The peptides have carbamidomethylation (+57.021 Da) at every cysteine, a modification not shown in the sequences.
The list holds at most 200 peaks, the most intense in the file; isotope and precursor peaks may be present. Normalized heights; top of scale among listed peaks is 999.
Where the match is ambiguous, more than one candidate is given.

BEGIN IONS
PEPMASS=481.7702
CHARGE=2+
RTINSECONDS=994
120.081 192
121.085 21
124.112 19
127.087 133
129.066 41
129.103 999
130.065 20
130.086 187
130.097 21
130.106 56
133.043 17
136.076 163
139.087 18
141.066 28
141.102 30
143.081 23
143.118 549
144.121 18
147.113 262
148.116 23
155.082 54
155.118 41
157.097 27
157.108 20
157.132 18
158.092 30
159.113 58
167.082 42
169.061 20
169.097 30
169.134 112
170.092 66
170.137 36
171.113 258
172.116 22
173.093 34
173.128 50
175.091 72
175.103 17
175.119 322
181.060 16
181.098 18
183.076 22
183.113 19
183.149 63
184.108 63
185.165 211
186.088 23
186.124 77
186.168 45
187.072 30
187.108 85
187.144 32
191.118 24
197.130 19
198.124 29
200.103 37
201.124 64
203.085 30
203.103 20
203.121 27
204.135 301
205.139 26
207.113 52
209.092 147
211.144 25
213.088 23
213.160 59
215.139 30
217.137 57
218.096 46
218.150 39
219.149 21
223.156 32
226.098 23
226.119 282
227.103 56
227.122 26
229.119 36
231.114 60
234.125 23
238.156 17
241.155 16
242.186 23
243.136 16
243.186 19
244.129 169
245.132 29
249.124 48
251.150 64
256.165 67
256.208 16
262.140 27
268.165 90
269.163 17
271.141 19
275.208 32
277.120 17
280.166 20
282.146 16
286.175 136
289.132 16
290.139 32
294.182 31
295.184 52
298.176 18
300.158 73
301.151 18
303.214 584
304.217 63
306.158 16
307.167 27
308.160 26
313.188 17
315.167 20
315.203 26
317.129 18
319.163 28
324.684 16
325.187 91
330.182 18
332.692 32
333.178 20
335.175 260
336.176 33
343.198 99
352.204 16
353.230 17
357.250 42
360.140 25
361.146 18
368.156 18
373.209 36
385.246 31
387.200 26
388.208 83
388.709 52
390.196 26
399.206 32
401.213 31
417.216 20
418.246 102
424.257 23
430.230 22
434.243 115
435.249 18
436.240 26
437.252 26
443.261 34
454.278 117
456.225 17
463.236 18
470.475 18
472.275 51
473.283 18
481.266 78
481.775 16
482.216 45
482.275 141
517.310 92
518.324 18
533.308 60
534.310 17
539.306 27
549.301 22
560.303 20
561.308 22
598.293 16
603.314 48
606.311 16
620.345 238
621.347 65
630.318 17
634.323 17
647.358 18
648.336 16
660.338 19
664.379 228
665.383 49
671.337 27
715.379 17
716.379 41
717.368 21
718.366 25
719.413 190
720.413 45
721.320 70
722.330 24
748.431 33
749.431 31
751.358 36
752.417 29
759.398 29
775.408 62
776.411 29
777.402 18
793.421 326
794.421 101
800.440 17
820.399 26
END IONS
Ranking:
* DKVSVVMGK | 99%
Mods: none
Chemical formula: C41H75N11O13S
Monoisotopic mass: 961.5267 Da
Bonds covered: 8 of 8
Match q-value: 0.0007
Observed mass: 961.526 Da
Fragment matches: 129.10 -> y1-H2O; 130.09 -> y1-NH3; 147.11 -> y1; 148.12 -> y1 M+1; 186.12 -> y2-H2O; 187.11 -> y2-NH3; 204.14 -> y2; 205.14 -> y2 M+1; 226.12 -> b2-H2O; 227.10 -> b2-NH3; 227.12 -> b2-H2O M+1; 244.13 -> b2; 245.13 -> b2 M+1; 268.17 -> internal-VSV-H2O; 286.18 -> internal-VSV; 315.20 -> a3; 325.19 -> b3-H2O; 330.18 -> internal-VVM; 335.18 -> y3; 336.18 -> y3 M+1; 343.20 -> b3; 385.25 -> internal-VSVV; 417.22 -> y4-NH3; 424.26 -> y8^2; 430.23 -> b4; 434.24 -> y4; 435.25 -> y4 M+1; 533.31 -> y5; 534.31 -> y5 M+1; 603.31 -> y6-NH3; 620.35 -> y6; 621.35 -> y6 M+1; 719.41 -> y7; 720.41 -> y7 M+1

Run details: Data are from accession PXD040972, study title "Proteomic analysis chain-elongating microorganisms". Recorded for this sample: organism: Clostridium kluyveri-dominated enrichment culture; material: cell pellet; medium: mineral medium. Digestion was done with trypsin. Tandem mass spectra were obtained on Q Exactive by means of HCD fragmentation.